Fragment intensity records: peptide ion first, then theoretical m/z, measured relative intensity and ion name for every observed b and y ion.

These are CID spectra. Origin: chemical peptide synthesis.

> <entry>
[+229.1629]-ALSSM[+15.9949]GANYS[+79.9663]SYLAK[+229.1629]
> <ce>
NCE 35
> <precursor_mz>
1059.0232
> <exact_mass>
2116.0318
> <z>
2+
301.21 5 <b1>
376.28 82 <y1>
414.29 26 <b2>
447.31 42 <y2>
501.32 25 <b3>
560.40 33 <y3>
570.78 18 <y7 2+>
588.36 22 <b4>
627.80 9 <y8 2+>
663.32 3 <y9 2+>
691.83 4 <y10 2+>
723.46 25 <y4>
735.39 22 <b5>
765.35 14 <y11 2+>
792.41 13 <b6>
808.87 8 <y12 2+>
810.49 100 <y5>
852.38 12 <y13 2+>
863.45 38 <b7>
908.92 12 <y14 2+>
1140.56 33 <y7>
1254.60 14 <y8>
1307.55 6 <b10>
1325.63 10 <y9>
1382.66 14 <y10>
1394.59 3 <b11>
1529.69 6 <y11>
1557.65 7 <b12>
1616.72 7 <y12>
1670.73 12 <b13>
1703.75 8 <y13>
1741.77 22 <b14>
1816.84 4 <y14>
//

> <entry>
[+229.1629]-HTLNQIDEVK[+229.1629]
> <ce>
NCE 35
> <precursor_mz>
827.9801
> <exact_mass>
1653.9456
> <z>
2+
367.23 25 <b1>
376.28 47 <y1>
468.28 19 <b2>
475.34 25 <y2>
537.80 3 <y7 2+>
581.36 19 <b3>
604.39 100 <y3>
695.40 22 <b4>
719.41 28 <y4>
832.50 3 <y5>
936.55 19 <b6>
960.56 9 <y6>
1051.57 81 <b7>
1074.60 28 <y7>
1180.62 22 <b8>
1187.68 22 <y8>
1279.68 28 <b9>
1288.73 34 <y9>
//

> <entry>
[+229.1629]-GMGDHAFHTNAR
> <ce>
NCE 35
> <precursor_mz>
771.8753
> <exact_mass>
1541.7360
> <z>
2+
246.16 1 <y2>
287.19 3 <b1>
399.69 1 <b6 2+>
418.23 5 <b2>
461.25 6 <y4>
473.23 1 <b7 2+>
475.25 3 <b3>
541.76 2 <b8 2+>
590.28 100 <b4>
592.28 2 <b9 2+>
598.31 9 <y5>
628.78 2 <y11 2+>
649.30 4 <b10 2+>
684.82 6 <b11 2+>
727.34 9 <b5>
745.37 11 <y6>
798.38 10 <b6>
816.41 9 <y7>
945.45 9 <b7>
953.47 97 <y8>
1068.50 3 <y9>
1082.50 4 <b8>
1125.52 5 <y10>
1256.56 2 <y11>
1297.59 2 <b10>
1368.63 6 <b11>
//

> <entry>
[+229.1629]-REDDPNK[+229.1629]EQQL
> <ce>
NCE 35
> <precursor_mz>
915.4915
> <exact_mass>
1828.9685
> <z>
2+
386.27 2 <b1>
515.31 1 <b2>
630.34 26 <b3>
657.36 2 <b7 2+>
721.89 9 <b8 2+>
722.86 1 <y10 2+>
745.37 92 <b4>
785.91 5 <b9 2+>
842.42 2 <b5>
849.94 12 <b10 2+>
874.52 4 <y5>
956.46 2 <b6>
1085.62 100 <y7>
1200.64 20 <y8>
1315.67 1 <y9>
1444.71 1 <y10>
//

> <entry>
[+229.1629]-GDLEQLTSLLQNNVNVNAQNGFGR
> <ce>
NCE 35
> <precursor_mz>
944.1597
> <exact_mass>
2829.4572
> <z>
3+
379.21 11 <y3>
402.22 3 <b2>
436.23 17 <y4>
515.30 6 <b3>
550.27 31 <y5>
644.35 14 <b4>
645.32 9 <y12 2+>
678.33 23 <y6>
702.34 6 <y13 2+>
749.37 40 <y7>
766.37 9 <y14 2+>
772.40 20 <b5>
822.91 11 <y15 2+>
863.41 91 <y8>
885.49 20 <b6>
922.97 17 <y17 2+>
962.48 20 <y9>
973.50 3 <y18 2+>
986.54 29 <b7>
1030.04 3 <y19 2+>
1073.57 11 <b8>
1076.52 100 <y10>
1158.59 3 <y21 2+>
1175.59 14 <y11>
1186.65 26 <b9>
1272.64 6 <y23 2+>
1289.63 9 <y12>
1299.74 34 <b10>
1403.68 9 <y13>
1427.79 17 <b11>
1531.74 6 <y14>
1541.84 6 <b12>
1754.95 6 <b14>
1968.06 3 <b16>
//

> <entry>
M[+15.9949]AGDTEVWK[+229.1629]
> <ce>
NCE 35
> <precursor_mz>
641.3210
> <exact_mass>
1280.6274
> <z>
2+
219.08 3 <b2>
376.28 51 <y1>
391.13 10 <b4>
446.26 7 <y5 2+>
492.18 15 <b5>
503.77 3 <y6 2+>
532.28 3 <y7 2+>
562.36 100 <y2>
567.80 5 <y8 2+>
621.22 31 <b6>
661.42 36 <y3>
720.29 36 <b7>
790.47 18 <y4>
891.51 15 <y5>
906.37 20 <b8>
1006.54 7 <y6>
1063.56 10 <y7>
//

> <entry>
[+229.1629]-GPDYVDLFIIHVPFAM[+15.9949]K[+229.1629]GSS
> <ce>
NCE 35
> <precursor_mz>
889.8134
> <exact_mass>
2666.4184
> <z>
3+
499.27 6 <b3>
535.28 3 <y8 2+>
584.82 3 <y9 2+>
607.36 2 <y4>
653.34 19 <y10 2+>
662.33 3 <b4>
709.89 5 <y11 2+>
750.41 66 <b11 2+>
754.40 9 <y5>
761.40 3 <b5>
766.43 3 <y12 2+>
799.94 100 <b12 2+>
825.43 16 <y6>
839.96 6 <y13 2+>
848.47 11 <b13 2+>
876.43 10 <b6>
896.51 2 <y14 2+>
922.00 2 <b14 2+>
957.52 3 <b15 2+>
972.50 2 <y7>
989.51 9 <b7>
1003.55 2 <y16 2+>
1031.04 2 <b16 2+>
1069.55 93 <y8>
1085.08 5 <y17 2+>
1136.58 9 <b8>
1168.62 12 <y9>
1191.12 2 <y19 2+>
1209.67 4 <b17 2+>
1249.67 9 <b9>
1305.68 6 <y10>
1362.75 22 <b10>
1418.77 3 <y11>
1499.81 1 <b11>
1531.85 1 <y12>
1598.88 1 <b12>
//

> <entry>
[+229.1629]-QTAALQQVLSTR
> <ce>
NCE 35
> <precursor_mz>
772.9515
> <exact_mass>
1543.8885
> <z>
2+
276.17 9 <y2>
358.23 73 <b1>
363.20 19 <y3>
416.24 6 <y7 2+>
459.28 45 <b2>
476.28 25 <y4>
530.31 37 <b3>
575.35 21 <y5>
594.34 1 <y11 2+>
601.35 96 <b4>
703.41 18 <y6>
714.43 54 <b5>
831.47 42 <y7>
842.49 40 <b6>
944.55 42 <y8>
970.55 45 <b7>
1015.59 66 <y9>
1069.62 48 <b8>
1086.63 49 <y10>
1182.70 37 <b9>
1187.67 100 <y11>
1269.74 12 <b10>
1370.78 10 <b11>
//

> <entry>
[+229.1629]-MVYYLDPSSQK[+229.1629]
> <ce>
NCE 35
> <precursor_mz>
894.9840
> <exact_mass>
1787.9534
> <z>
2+
361.21 7 <b1>
376.28 4 <y1>
460.28 10 <b2>
504.33 2 <y2>
591.37 3 <y3>
623.34 13 <b3>
678.40 2 <y4>
775.45 100 <y5>
786.41 16 <b4>
899.49 3 <b5>
1003.56 7 <y7>
1014.52 78 <b6>
1166.63 9 <y8>
1329.69 9 <y9>
1413.69 1 <b10>
1428.76 4 <y10>
//

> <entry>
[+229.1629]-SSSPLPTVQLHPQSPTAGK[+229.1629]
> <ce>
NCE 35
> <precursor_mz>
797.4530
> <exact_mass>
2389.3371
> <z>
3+
317.20 2 <b1>
376.28 11 <y1>
404.23 3 <b2>
433.30 9 <y2>
459.27 1 <y7 2+>
491.27 36 <b3>
504.33 6 <y3>
507.79 11 <y8 2+>
576.32 13 <y9 2+>
588.32 4 <b4>
605.38 3 <y4>
632.86 3 <y10 2+>
688.89 52 <b11 2+>
696.89 3 <y11 2+>
701.40 44 <b5>
702.43 47 <y5>
737.42 7 <b12 2+>
746.43 7 <y12 2+>
789.47 18 <y6>
844.96 13 <b14 2+>
845.48 9 <y14 2+>
893.49 2 <b15 2+>
899.50 6 <b7>
902.02 2 <y15 2+>
917.53 7 <y7>
944.01 2 <b16 2+>
950.55 7 <y16 2+>
979.53 4 <b17 2+>
994.06 4 <y17 2+>
998.57 8 <b8>
1008.04 3 <b18 2+>
1014.58 100 <y8>
1037.58 4 <y18 2+>
1126.63 14 <b9>
1151.64 6 <y9>
1239.71 31 <b10>
1264.72 2 <y10>
1376.77 11 <b11>
//